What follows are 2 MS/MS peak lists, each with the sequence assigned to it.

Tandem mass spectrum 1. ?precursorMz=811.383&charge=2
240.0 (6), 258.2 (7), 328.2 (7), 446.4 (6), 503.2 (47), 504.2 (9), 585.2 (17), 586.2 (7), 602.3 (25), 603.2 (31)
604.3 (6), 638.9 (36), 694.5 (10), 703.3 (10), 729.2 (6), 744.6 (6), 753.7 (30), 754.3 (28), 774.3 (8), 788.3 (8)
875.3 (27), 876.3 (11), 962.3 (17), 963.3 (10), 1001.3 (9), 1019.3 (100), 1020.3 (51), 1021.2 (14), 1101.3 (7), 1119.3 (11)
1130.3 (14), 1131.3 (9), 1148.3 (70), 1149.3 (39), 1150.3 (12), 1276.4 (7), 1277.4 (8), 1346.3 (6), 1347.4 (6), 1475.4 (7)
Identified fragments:
503.2  y5
602.3  y6 +V
788.3  y7 +W
875.3  y8 +S
962.3  y9 +S
1019.3  y10 +G
1148.3  y11 +E
1276.4  y12 +K
638.9  y12 2+
703.3  y13 2+ +E
753.7  y14 2+ +T
603.2  b5
1119.3  b10
1346.3  b13 +GGI
1475.4  b14 +E
1001.3  y10-H2O
1130.3  y11-H2O
694.5  y13-H2O 2+
328.2  b3-H2O
729.2  b7-H2O
1101.3  b10-H2O
585.2  b5-H2O or y6-NH3
504.2  y5 13C
604.3  b5 13C
876.3  y8 13C
963.3  y9 13C
1131.3  y11-H2O 13C
1149.3  y11 13C
1347.4  b13 13C
First choice: N(+0.98)TEKEGSSWVGGIEK (firm, 98%)
Mods: deamidation on N1
Calculated mass: 1620.7631 Da
Explained intensity: 79%
Cleavages seen: 12 of 14
Protein: Polyhydroxyalkanoate granule-associated protein GA2 (PP_5007, Q88D21)
Protein's organism: Pseudomonas putida
Measured neutral mass: 1620.751 Da

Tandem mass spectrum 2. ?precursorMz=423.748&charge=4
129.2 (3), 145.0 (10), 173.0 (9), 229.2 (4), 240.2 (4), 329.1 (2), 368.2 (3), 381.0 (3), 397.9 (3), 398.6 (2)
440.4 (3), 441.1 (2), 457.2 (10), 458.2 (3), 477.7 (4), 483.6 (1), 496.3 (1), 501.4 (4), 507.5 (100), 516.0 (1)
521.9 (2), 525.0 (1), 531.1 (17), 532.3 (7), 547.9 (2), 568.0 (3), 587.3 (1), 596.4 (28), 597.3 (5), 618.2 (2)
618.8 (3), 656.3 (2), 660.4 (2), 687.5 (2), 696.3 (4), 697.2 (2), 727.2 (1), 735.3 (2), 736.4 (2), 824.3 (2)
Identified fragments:
457.2  y5
229.2  y5 2+
656.3  y7 +AK
547.9  y12 2+
596.4  y13 2+ +P
507.5  y16 3+ +AEK
531.1  y17 3+ +A
173.0  b2 +TA
618.8  b13 2+
145.0  a2 or y3 2+
458.2  y5 13C
First choice: TAAEKPAAKPAAKPAAAK (firm, 99%)
Mods: none
Calculated mass: 1690.9730 Da
Explained intensity: 72%
Cleavages seen: 6 of 17
Protein: Polyhydroxyalkanoate granule-associated protein GA2 (PP_5007, Q88D21)
Protein's organism: Pseudomonas putida
Measured neutral mass: 1690.963 Da

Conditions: The sample was obtained from Pseudomonas putida KT2440. Sample conditions: strain: KT2440; material: soluble cell lysate, Ni-Sepharose eluate; treatment: His6-PhaF bait pull-down; medium: M63 nitrogen-limited minimal medium with 15 mM sodium octanoate; time: 24 hours; extract: Ni-Sepharose affinity elution. The proteins were cleaved with trypsin. Instrument = LTQ Orbitrap Velos; fragmentation = CID. Fragment m/z values are accurate only to about 0.5.